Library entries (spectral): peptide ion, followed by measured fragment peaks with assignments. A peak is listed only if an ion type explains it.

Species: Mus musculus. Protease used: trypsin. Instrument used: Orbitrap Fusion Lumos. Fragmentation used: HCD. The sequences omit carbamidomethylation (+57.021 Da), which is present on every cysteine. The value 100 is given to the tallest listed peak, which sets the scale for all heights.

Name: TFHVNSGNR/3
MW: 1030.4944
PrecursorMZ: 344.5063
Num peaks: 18
110.071 100 immonium H
120.081 59 immonium F
158.093 18 y1-NH3
175.119 67 y1
221.128 17 a2
272.136 19 y2-NH3
289.163 18 y2
346.184 45 y3
368.172 18 b3-H2O
383.686 14 y7-NH3(2+)
384.201 17 internal FHV
386.183 39 b3
392.198 35 y7(2+)
433.218 51 y4
530.235 20 y5-NH3
547.262 67 y5
629.305 38 y6-NH3
646.328 92 y6
Confidence in the match: almost certain

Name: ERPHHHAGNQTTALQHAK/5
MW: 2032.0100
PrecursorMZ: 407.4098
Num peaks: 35
173.091 19 internal TA
181.108 16 internal HA-CO
209.102 43 internal HA
218.149 28 y2
266.125 17 internal QH
269.124 29 b2-NH3
275.123 12 internal HH
286.150 25 b2
298.678 29 y5(2+)
329.164 13 b5(2+)
334.197 35 y6(2+)
337.161 14 internal QHA
346.165 40 b9(3+)
355.208 59 y3
379.208 14 internal LQH
380.166 14 internal HAGN
384.720 25 y7(2+)
397.694 80 b6(2+)
433.211 40 b7(2+)
450.242 19 internal ALQH
461.722 25 b8(2+)
465.255 33 y4-H2O
466.243 53 y4-NH3
483.266 48 y4
492.267 14 a4
509.737 19 b9-H2O(2+)
518.745 100 b9(2+)
520.263 66 b4
582.775 28 b10(2+)
596.353 97 y5
629.323 23 a5
639.312 12 b5-H2O
657.321 90 b5
667.390 58 y6
794.380 16 b6
Confidence in the match: almost certain

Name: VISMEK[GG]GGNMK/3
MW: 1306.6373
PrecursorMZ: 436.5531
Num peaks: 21
129.102 32 y1-H2O
130.086 14 y1-NH3
147.113 20 y1
185.164 100 a2
191.085 48 internal SM-CO
201.123 7 internal IS
213.159 21 b2
219.079 23 internal SM
229.093 8 internal GGN
278.153 12 y2
300.191 10 b3
348.122 8 internal SME
372.190 9 internal EK[GG]
430.210 12 y7-H2O(2+)
449.219 10 y4
506.241 87 y5
548.255 20 y9(2+)
748.384 33 y6
859.413 17 y7-H2O
877.424 49 y7
1008.467 10 y8
Confidence in the match: almost certain

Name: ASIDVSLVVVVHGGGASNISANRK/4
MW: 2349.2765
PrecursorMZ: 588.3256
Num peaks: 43
159.076 11 b2
173.129 32 internal SI-CO
185.164 13 internal LV-CO
187.107 32 internal VS
199.144 6 internal VV
201.123 24 internal SI
213.159 6 internal LV
215.103 14 internal DV
229.118 17 internal ID
254.149 15 b3-H2O
282.182 7 internal VSL-H2O
284.124 11 internal DVS-H2O
300.192 16 internal VSL
302.134 11 internal DVS
316.151 11 internal SID
387.186 17 b4
399.262 11 internal VSLV
415.218 10 internal SIDV
488.293 10 y4
522.623 9 y16(3+)
555.642 12 y17(3+)
566.298 13 y12(2+)
575.326 52 y5
593.340 10 y18(3+)
622.349 26 y19(3+)
634.828 50 y13(2+)
684.361 33 y14(2+)
688.404 10 y6
693.719 7 y21(3+)
733.892 47 y15(2+)
774.917 11 b17(2+)
783.428 100 y16(2+)
802.466 11 y7
824.446 7 y17-NH3(2+)
832.966 72 y17(2+)
924.507 6 y19-NH3(2+)
933.020 73 y19(2+)
960.517 11 y9
982.553 6 y20(2+)
1040.060 10 y21(2+)
1074.559 7 y11
1131.588 25 y12
1268.641 13 y13
Confidence in the match: almost certain

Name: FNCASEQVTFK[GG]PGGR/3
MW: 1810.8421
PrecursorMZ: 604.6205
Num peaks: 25
173.128 5 internal VT-CO
175.119 4 y1
193.610 6 y4(2+)
201.122 5 internal VT
232.074 5 internal CA
245.091 9 b2-NH3
262.118 18 b2
314.680 4 y5(2+)
345.141 7 internal SEQ
369.187 6 y4-NH3
386.215 100 y4
416.178 5 internal ASEQ
422.149 7 b3
438.735 5 y7(2+)
444.212 3 internal SEQV
491.265 11 internal TFK[GG]
543.792 4 y9-NH3(2+)
628.355 27 y5
775.426 34 y6
819.359 8 b14(2+)
837.323 8 b7
876.472 72 y7
975.537 26 y8
1103.596 9 y9
1319.674 5 y11
Confidence in the match: almost certain